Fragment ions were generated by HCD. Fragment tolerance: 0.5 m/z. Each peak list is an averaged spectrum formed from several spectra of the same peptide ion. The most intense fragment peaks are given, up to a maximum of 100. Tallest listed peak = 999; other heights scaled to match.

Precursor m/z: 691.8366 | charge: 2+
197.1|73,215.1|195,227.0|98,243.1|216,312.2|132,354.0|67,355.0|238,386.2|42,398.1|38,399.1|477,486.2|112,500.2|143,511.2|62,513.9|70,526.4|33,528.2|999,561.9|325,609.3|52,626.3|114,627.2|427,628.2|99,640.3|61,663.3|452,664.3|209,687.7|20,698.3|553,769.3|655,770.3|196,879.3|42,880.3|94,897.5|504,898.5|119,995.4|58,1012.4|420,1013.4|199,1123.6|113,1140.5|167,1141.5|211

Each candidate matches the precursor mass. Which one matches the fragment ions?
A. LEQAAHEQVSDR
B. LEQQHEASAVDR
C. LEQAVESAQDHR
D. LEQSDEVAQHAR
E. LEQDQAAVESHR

Which one? E, LEQDQAAVESHR. Matching b and y ions: 3 for A, 3 for B, 5 for C, 4 for D and 11 for E.

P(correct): 99%
Peak identities:
a2	215.1
b2	243.1
y2	312.2
b3-NH3	354.0
y3	399.1
b4	486.2
y4-NH3	511.2
y4	528.2
y10-H2O++	561.9
y5-H2O	609.3
y11-H2O++	626.3
y5	627.2
y5 iso1	628.2
y6	698.3
y7	769.3
y7 iso1	770.3
y8-H2O	879.3
y8-NH3	880.3
y8	897.5
y8 iso1	898.5
y9-NH3	995.4
y9	1012.4
y9 iso1	1013.4
y10-NH3	1123.6
y10	1140.5